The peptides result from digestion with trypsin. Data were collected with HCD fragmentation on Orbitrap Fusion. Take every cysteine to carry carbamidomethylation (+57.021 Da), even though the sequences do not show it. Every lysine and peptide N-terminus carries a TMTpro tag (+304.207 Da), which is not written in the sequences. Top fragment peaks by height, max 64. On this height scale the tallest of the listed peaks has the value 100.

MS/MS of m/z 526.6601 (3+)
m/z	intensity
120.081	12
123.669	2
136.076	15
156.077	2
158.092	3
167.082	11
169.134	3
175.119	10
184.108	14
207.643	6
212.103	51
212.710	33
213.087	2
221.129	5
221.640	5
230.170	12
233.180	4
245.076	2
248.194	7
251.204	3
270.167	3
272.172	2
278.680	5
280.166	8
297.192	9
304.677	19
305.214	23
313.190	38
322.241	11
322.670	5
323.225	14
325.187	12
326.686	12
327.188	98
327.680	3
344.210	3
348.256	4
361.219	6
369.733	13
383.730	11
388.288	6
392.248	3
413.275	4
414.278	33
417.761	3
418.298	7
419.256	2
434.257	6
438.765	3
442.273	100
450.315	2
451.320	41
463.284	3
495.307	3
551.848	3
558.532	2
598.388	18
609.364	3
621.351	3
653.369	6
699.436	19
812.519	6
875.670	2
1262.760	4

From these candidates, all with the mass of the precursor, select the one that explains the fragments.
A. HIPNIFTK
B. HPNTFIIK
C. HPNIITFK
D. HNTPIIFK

C
The number of matched b and y ions is 6 for A, 6 for B, 10 for C and 5 for D.

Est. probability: 99%
Annotated peaks:
451.320 → y1
598.388 → y2
699.436 → y3
812.519 → y4
442.273 → b1
221.640 → b1 2+
270.167 → b2 2+
653.369 → b3
327.188 → b3 2+
383.730 → b4 2+
414.278 → a1
184.108 → internal PN-CO
212.103 → internal PN
325.187 → internal PNI
120.081 → F immonium
305.214 → tag ion